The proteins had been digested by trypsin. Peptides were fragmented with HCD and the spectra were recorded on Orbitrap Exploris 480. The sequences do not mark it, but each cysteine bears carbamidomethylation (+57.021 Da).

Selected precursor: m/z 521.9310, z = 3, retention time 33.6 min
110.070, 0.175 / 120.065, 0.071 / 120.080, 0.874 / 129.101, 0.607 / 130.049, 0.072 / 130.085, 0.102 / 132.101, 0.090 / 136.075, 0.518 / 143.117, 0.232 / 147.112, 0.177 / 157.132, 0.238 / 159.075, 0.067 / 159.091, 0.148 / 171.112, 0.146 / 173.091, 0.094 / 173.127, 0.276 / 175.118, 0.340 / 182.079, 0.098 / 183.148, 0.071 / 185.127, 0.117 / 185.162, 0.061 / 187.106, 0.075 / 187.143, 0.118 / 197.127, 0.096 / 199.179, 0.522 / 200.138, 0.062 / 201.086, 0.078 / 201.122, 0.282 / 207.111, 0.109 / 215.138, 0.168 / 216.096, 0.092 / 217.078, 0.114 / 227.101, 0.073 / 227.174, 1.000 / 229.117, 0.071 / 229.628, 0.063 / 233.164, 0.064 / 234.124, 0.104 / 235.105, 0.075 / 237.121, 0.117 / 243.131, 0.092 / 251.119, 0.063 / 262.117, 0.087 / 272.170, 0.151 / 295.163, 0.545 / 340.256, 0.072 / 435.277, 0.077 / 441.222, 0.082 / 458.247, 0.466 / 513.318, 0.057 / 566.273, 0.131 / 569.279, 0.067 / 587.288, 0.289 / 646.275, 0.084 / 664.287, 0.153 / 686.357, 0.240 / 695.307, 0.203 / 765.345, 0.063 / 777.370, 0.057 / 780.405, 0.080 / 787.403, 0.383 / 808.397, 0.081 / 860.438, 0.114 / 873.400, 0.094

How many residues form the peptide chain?
13 residues in total.

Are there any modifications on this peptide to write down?
No, nothing to report.

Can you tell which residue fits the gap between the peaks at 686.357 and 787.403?
For a gap of 101.046, the match is threonine (T), with residue mass 101.048.

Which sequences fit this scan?
FKDGDTITVEPWR
P(correct): 99%

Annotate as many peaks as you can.
120.080 -> Imm-F | 159.091 -> Imm-W | 175.118 -> y1 | 216.096 -> b4-NH3(2+) | 229.628 -> y3(2+) | 441.222 -> y3-NH3 | 458.247 -> y3 | 569.279 -> y4-H2O | 587.288 -> y4 | 646.275 -> b6-H2O | 664.287 -> b6 | 686.357 -> y5 | 777.370 -> b7 | 787.403 -> y6

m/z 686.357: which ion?
m/z 686.357 is labelled y5, which refers to the last 5 residues (VEPWR), charge 1+.

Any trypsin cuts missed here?
Yes: after K2 (1 in all).

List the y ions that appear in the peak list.
y1, y3, y4, y5 and y6.

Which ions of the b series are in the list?
b6 and b7.